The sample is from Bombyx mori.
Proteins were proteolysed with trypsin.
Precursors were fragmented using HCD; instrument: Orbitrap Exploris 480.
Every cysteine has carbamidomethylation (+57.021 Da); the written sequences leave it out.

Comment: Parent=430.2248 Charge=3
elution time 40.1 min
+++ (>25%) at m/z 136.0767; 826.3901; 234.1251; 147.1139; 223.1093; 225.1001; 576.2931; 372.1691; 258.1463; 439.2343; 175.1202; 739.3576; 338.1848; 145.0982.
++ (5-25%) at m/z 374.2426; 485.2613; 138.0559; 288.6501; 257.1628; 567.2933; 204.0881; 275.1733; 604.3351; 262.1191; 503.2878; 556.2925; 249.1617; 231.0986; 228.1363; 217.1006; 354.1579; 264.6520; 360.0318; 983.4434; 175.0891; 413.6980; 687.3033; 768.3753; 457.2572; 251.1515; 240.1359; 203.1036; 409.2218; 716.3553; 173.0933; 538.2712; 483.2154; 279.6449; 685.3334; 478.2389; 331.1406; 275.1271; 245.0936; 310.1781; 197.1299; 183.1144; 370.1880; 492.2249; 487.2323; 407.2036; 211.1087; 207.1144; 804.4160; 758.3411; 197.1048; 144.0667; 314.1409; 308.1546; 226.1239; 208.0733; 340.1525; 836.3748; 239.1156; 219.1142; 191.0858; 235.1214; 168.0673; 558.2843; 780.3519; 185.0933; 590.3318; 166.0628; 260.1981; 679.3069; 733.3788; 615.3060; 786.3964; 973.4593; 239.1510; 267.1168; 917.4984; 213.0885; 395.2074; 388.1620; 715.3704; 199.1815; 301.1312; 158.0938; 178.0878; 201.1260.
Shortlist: {"FSHLAETEVQK": 0.99}
Modified residues: none
Molecular formula: C57H89N15O19
Error: +5.2 ppm
Matched intensity: 28%
Bond coverage: 8 of 10
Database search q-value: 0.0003
Organism: Bombyx mori
Peak identities: 147.1139 (y1); 207.1144 (a2); 217.1006 (b2-H2O); 234.1251 (b4-H2O^2); 257.1628 (y2-H2O); 258.1463 (y2-NH3); 275.1733 (y2); 338.1848 (SHL internal); 354.1579 (b3-H2O); 372.1691 (b3); 374.2426 (y3); 409.2218 (SHLA internal); 503.2878 (y4); 556.2925 (b5); 604.3351 (y5); 685.3334 (b6); 715.3704 (y6-H2O); 716.3553 (y6-NH3); 733.3788 (y6); 768.3753 (b7-H2O); 804.4160 (y7); 917.4984 (y8)